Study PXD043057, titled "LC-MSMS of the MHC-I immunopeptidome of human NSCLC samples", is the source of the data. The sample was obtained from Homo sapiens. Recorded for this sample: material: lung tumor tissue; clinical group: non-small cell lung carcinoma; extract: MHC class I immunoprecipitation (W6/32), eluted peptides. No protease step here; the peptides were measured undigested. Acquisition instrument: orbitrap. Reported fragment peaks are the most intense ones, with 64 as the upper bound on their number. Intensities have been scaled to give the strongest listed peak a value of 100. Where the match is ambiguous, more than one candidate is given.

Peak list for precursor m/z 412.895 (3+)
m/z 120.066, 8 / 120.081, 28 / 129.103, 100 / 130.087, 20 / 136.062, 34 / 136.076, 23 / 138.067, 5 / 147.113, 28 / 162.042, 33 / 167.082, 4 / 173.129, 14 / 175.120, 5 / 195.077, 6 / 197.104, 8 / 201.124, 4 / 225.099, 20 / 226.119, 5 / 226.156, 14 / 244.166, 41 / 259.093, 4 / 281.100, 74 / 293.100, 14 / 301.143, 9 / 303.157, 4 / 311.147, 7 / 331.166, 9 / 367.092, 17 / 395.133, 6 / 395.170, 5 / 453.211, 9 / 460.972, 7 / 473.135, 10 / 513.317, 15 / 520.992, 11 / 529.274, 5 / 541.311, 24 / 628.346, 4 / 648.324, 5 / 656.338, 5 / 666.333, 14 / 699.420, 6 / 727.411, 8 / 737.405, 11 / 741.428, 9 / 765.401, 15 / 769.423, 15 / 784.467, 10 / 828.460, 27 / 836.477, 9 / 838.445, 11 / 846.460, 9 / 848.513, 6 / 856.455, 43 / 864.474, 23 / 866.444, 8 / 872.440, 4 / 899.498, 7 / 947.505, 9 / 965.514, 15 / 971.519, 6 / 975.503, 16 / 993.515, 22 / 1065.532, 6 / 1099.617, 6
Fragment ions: 129.103 is y1-H2O; 130.087 is y1-NH3; 147.113 is y1; 197.104 is a2; 225.099 is b2; 226.156 is y2-H2O; 244.166 is y2; 453.211 is b4; 541.311 is y10-H2O++; 648.324 is b6-H2O; 666.333 is b6; 737.405 is a7; 765.401 is b7; 784.467 is y7; 836.477 is a8; 846.460 is b8-H2O; 864.474 is b8; 899.498 is y8; 965.514 is a9; 975.503 is b9-H2O; 993.515 is b9; 1099.617 is y10
Ranking:
1) HSIDGRVVEPK	firm, 99%
Mods: none; Elemental formula: C53H89N17O17; Bonds covered: 9 of 10; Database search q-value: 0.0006; From protein: Heterogeneous nuclear ribonucleoproteins A2/B1 (HNRNPA2B1, P22626); Species: Homo sapiens; Precursor neutral mass: 1235.663 Da; Stretches of unproven order: G5-R6